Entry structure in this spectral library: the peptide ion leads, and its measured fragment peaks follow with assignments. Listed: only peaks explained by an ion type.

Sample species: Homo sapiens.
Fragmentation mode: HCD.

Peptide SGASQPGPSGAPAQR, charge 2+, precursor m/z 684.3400
productMz = 101.071; relInt = 46; ann = immonium Q
productMz = 145.061; relInt = 66; ann = b2
productMz = 159.077; relInt = 33; ann = int(AS)
productMz = 175.119; relInt = 104; ann = y1
productMz = 198.088; relInt = 60; ann = b3-H2O
productMz = 216.098; relInt = 263; ann = b3
productMz = 240.135; relInt = 77; ann = int(APA)
productMz = 285.120; relInt = 106; ann = b4-H2O
productMz = 287.135; relInt = 17; ann = int(ASQ)
productMz = 303.130; relInt = 84; ann = b4
productMz = 392.209; relInt = 40; ann = y8++
productMz = 413.177; relInt = 109; ann = b5-H2O
productMz = 414.166; relInt = 16; ann = b5-NH3
productMz = 431.188; relInt = 73; ann = b5
productMz = 469.246; relInt = 153; ann = y10++
productMz = 471.266; relInt = 110; ann = y4
productMz = 524.269; relInt = 36; ann = y11-H2O++
productMz = 599.325; relInt = 50; ann = y6
productMz = 603.306; relInt = 32; ann = y13-H2O++
productMz = 783.408; relInt = 116; ann = y8
productMz = 840.433; relInt = 103; ann = y9
productMz = 937.484; relInt = 1000; ann = y10
ID confidence: secure, 99%

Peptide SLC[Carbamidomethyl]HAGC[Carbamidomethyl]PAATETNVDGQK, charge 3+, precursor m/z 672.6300
productMz = 141.103; relInt = 124; ann = int(PA-CO)
productMz = 147.113; relInt = 235; ann = y1
productMz = 169.097; relInt = 162; ann = int(PA)
productMz = 173.129; relInt = 242; ann = a2
productMz = 203.103; relInt = 102; ann = int(TE-CO)
productMz = 231.097; relInt = 164; ann = int(TE)
productMz = 240.134; relInt = 126; ann = int(PAA)
productMz = 332.192; relInt = 444; ann = y3
productMz = 393.654; relInt = 130; ann = b7++
productMz = 442.181; relInt = 282; ann = b8++
productMz = 447.220; relInt = 338; ann = y4
productMz = 477.699; relInt = 279; ann = b9++
productMz = 498.213; relInt = 96; ann = b4
productMz = 513.218; relInt = 112; ann = b10++
productMz = 546.290; relInt = 146; ann = y5
productMz = 569.249; relInt = 142; ann = b5
productMz = 606.795; relInt = 97; ann = y12-H2O++
productMz = 626.272; relInt = 146; ann = b6
productMz = 660.334; relInt = 266; ann = y6
productMz = 758.306; relInt = 179; ann = a7
productMz = 761.379; relInt = 789; ann = y7
productMz = 786.301; relInt = 1000; ann = b7
productMz = 872.412; relInt = 134; ann = y8-H2O
productMz = 890.420; relInt = 443; ann = y8
productMz = 991.470; relInt = 722; ann = y9
productMz = 1025.429; relInt = 252; ann = b10
productMz = 1044.495; relInt = 210; ann = y10-H2O
productMz = 1062.505; relInt = 493; ann = y10
ID confidence: secure, 99%

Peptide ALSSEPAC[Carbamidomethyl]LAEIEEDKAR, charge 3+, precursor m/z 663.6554
productMz = 157.134; relInt = 1000; ann = a2
productMz = 175.119; relInt = 339; ann = y1
productMz = 185.128; relInt = 406; ann = b2
productMz = 272.160; relInt = 92; ann = b3
productMz = 329.128; relInt = 265; ann = int(PAC[Carbamidomethyl])
productMz = 374.250; relInt = 172; ann = y3
productMz = 442.212; relInt = 98; ann = int(PAC[Carbamidomethyl]L)
productMz = 489.276; relInt = 72; ann = y4
productMz = 513.248; relInt = 96; ann = int(PAC[Carbamidomethyl]LA)
productMz = 618.322; relInt = 153; ann = y5
productMz = 642.293; relInt = 94; ann = int(PAC[Carbamidomethyl]LAE)
productMz = 667.322; relInt = 132; ann = y11++
productMz = 702.840; relInt = 74; ann = y12++
productMz = 747.368; relInt = 320; ann = y6
productMz = 751.369; relInt = 768; ann = y13++
productMz = 806.878; relInt = 70; ann = y14-H2O++
productMz = 860.446; relInt = 322; ann = y7
productMz = 902.918; relInt = 134; ann = y16++
productMz = 989.490; relInt = 383; ann = y8
productMz = 1060.528; relInt = 624; ann = y9
productMz = 1173.613; relInt = 289; ann = y10
productMz = 1333.646; relInt = 141; ann = y11
productMz = 1501.720; relInt = 131; ann = y13
ID confidence: secure, 99%

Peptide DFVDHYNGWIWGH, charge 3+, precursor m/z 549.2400
productMz = 110.071; relInt = 290; ann = immonium H
productMz = 120.080; relInt = 248; ann = immonium F
productMz = 136.075; relInt = 33; ann = immonium Y
productMz = 156.076; relInt = 562; ann = y1
productMz = 159.091; relInt = 317; ann = immonium W
productMz = 195.087; relInt = 69; ann = y2-H2O
productMz = 213.097; relInt = 499; ann = y2
productMz = 235.107; relInt = 1000; ann = a2
productMz = 253.092; relInt = 122; ann = int(DH)
productMz = 263.101; relInt = 186; ann = b2
productMz = 301.128; relInt = 26; ann = int(HY)
productMz = 352.160; relInt = 157; ann = int(VDH)
productMz = 381.166; relInt = 32; ann = y3-H2O
productMz = 399.176; relInt = 425; ann = y3
productMz = 416.153; relInt = 36; ann = int(DHY)
productMz = 512.260; relInt = 249; ann = y4
productMz = 515.221; relInt = 41; ann = int(VDHY)
productMz = 585.264; relInt = 94; ann = y9++
productMz = 614.254; relInt = 54; ann = b5
productMz = 642.778; relInt = 59; ann = y10++
productMz = 683.804; relInt = 56; ann = y11-NH3++
productMz = 692.313; relInt = 103; ann = y11++
productMz = 698.337; relInt = 34; ann = y5
productMz = 777.314; relInt = 34; ann = b6
productMz = 869.395; relInt = 79; ann = y7
productMz = 930.370; relInt = 29; ann = b8-H2O
productMz = 931.369; relInt = 32; ann = b8-H2O isotope
productMz = 948.376; relInt = 135; ann = b8
productMz = 1032.461; relInt = 77; ann = y8
productMz = 1134.458; relInt = 36; ann = b9
productMz = 1229.538; relInt = 27; ann = b10-H2O
ID confidence: secure, 99%

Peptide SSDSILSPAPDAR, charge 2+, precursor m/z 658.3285
productMz = 157.062; relInt = 18; ann = b2-H2O
productMz = 173.129; relInt = 31; ann = int(SI-CO)
productMz = 175.072; relInt = 60; ann = b2
productMz = 175.119; relInt = 96; ann = y1
productMz = 201.124; relInt = 80; ann = int(SI)
productMz = 203.067; relInt = 46; ann = int(SD)
productMz = 246.157; relInt = 365; ann = y2
productMz = 272.088; relInt = 106; ann = b3-H2O
productMz = 290.099; relInt = 95; ann = b3
productMz = 296.198; relInt = 19; ann = int(SIL-H2O)
productMz = 298.139; relInt = 55; ann = int(DSI-H2O)
productMz = 314.209; relInt = 17; ann = int(SIL)
productMz = 316.152; relInt = 36; ann = int(DSI)
productMz = 359.121; relInt = 199; ann = b4-H2O
productMz = 377.130; relInt = 122; ann = b4
productMz = 403.182; relInt = 41; ann = int(SDSI)
productMz = 458.237; relInt = 96; ann = y4
productMz = 462.221; relInt = 125; ann = a5
productMz = 472.205; relInt = 289; ann = b5-H2O
productMz = 490.214; relInt = 120; ann = b5
productMz = 529.275; relInt = 43; ann = y5
productMz = 585.289; relInt = 82; ann = b6-H2O
productMz = 603.300; relInt = 84; ann = b6
productMz = 626.326; relInt = 1000; ann = y6
productMz = 672.321; relInt = 50; ann = b7-H2O
productMz = 690.330; relInt = 49; ann = b7
productMz = 695.346; relInt = 33; ann = y7-H2O
productMz = 713.359; relInt = 922; ann = y7
productMz = 826.443; relInt = 891; ann = y8
productMz = 937.457; relInt = 62; ann = b10-H2O
productMz = 939.523; relInt = 72; ann = y9
productMz = 1026.556; relInt = 36; ann = y10
ID confidence: secure, 99%